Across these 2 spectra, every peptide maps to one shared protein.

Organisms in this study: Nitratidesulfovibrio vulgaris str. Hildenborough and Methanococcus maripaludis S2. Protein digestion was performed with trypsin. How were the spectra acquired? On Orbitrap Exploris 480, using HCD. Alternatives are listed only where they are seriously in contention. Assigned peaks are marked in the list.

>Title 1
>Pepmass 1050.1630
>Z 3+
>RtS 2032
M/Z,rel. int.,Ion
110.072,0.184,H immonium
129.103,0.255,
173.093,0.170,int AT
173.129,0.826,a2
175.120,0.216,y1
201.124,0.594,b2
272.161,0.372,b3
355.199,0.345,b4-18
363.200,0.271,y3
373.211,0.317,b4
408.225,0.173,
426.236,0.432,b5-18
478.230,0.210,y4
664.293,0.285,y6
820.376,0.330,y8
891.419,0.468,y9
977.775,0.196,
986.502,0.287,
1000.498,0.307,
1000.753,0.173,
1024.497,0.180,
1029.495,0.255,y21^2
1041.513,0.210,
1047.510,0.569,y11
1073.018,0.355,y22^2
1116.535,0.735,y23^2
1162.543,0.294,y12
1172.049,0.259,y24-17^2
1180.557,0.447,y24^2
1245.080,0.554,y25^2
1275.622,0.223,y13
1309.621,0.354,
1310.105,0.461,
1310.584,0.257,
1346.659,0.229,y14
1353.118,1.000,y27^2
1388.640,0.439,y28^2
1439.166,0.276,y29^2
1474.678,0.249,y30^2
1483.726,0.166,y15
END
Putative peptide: SIATASEEQSSSSESIAHALDGVAGVADDTSR
Assignment confidence: secure, 99%

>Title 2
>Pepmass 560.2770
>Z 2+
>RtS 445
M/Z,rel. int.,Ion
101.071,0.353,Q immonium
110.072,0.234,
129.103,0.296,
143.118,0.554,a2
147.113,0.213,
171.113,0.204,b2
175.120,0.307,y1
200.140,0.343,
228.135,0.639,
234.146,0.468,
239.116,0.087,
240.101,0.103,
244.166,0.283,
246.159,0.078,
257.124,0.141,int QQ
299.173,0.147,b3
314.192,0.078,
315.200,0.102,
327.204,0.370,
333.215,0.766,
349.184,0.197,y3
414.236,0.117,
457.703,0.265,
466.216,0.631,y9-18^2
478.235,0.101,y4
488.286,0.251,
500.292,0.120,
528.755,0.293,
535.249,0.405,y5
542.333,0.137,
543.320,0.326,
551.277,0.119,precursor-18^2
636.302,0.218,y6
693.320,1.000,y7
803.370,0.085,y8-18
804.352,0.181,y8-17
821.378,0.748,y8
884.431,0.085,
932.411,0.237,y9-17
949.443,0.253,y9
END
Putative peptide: GIQQGTGESSR
Assignment confidence: secure, 99%

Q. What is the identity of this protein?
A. Methyl-accepting chemotaxis protein (DVU_2585, Q728L8, Nitratidesulfovibrio vulgaris).

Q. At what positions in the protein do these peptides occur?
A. GIQQGTGESSR (517-527), SIATASEEQSSSSESIAHALDGVAGVADDTSR (566-597).

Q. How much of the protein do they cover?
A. covered=43; length=626 residues; coverage=7%